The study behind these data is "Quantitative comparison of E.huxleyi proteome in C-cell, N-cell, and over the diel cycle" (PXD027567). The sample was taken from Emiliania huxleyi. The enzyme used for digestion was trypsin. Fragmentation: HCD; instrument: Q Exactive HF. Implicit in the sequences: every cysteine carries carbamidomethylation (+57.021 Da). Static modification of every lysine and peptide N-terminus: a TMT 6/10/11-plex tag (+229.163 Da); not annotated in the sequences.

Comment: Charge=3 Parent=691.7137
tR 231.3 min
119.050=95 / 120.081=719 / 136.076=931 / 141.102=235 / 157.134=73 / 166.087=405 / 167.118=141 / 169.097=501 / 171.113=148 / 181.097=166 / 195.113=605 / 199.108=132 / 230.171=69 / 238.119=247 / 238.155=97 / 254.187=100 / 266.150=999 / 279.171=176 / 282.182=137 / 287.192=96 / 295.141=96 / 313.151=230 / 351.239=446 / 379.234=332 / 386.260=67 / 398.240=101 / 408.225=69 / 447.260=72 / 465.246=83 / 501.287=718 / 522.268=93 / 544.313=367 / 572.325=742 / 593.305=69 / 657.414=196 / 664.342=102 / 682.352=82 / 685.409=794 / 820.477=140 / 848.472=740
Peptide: GVDALYPTGGLGGAAPPAIF - near certain
Formula: C94[13C]4H150N21[15N]O27
Explained intensity: 85%
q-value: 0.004
Cleavage: one end was not made by the enzyme
Explained peaks:
119.050=95 <?> / 120.081=719 <F immonium> / 136.076=931 <Y immonium> / 141.102=235 <int(AP-28)> / 157.134=73 <?> / 166.087=405 <y1> / 167.118=141 <int(PP-28)> / 169.097=501 <int(AP)> / 171.113=148 <int(GL)> / 181.097=166 <int(PT-18)> / 195.113=605 <int(PP)> / 199.108=132 <int(PT)> / 230.171=69 <cleaved tag> / 238.119=247 <?> / 238.155=97 <?> / 254.187=100 <?> / 266.150=999 <int(APP)> / 279.171=176 <y2> / 282.182=137 <int(PAI)> / 287.192=96 <b1> / 295.141=96 <?> / 313.151=230 <int(PTGG)> / 351.239=446 <?> / 379.234=332 <int(PPAI)> / 386.260=67 <b2> / 398.240=101 <?> / 408.225=69 <?> / 447.260=72 <y4> / 465.246=83 <?> / 501.287=718 <b3> / 522.268=93 <?> / 544.313=367 <y5> / 572.325=742 <b4> / 593.305=69 <?> / 657.414=196 <a5> / 664.342=102 <?> / 682.352=82 <?> / 685.409=794 <b5> / 820.477=140 <a6> / 848.472=740 <b6>